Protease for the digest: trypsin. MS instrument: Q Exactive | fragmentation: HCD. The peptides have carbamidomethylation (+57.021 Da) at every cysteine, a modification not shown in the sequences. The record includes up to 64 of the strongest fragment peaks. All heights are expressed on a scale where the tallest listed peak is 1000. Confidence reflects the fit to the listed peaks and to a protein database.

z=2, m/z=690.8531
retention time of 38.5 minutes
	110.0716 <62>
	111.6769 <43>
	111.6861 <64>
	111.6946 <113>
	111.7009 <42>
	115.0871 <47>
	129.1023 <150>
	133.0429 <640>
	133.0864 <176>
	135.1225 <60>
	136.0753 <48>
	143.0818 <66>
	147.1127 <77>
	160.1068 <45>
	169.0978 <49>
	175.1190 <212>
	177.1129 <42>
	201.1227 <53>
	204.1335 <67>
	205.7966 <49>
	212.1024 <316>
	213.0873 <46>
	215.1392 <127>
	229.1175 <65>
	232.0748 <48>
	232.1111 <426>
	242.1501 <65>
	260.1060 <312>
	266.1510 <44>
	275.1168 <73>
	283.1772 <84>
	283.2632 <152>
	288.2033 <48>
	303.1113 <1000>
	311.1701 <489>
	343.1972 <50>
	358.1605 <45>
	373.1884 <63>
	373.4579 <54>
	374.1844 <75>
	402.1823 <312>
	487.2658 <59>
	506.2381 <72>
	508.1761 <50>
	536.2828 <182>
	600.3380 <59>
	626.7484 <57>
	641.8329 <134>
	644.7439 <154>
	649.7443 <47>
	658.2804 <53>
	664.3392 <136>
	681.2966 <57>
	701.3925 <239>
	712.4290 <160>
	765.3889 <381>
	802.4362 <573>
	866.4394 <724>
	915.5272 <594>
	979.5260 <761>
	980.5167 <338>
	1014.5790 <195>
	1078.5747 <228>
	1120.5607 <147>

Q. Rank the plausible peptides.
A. AACVLTTQTLM(+15.99)R (prob. 0.99)

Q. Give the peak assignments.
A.
m/z 175.12: y1
m/z 536.28: y4
m/z 664.34: y5
m/z 765.39: y6
m/z 866.44: y7
m/z 979.53: y8
m/z 1078.57: y9
m/z 143.08: b2
m/z 303.11: b3
m/z 402.18: b4
m/z 701.39: y6-CH4SO
m/z 802.44: y7-CH4SO
m/z 915.53: y8-CH4SO
m/z 115.09: a2
m/z 275.12: a3
m/z 374.18: a4
m/z 343.20: int(QTL)
m/z 373.19: int(CVL)
m/z 133.04: immonium C(cam)

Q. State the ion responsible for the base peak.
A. m/z 303.1113 is assigned as b3, that is, the first 3 residues (AAC), charge 1+.

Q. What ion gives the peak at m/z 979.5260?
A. m/z 979.5260 represents y8, namely the last 8 residues (LTTQTLMR), charge 1+.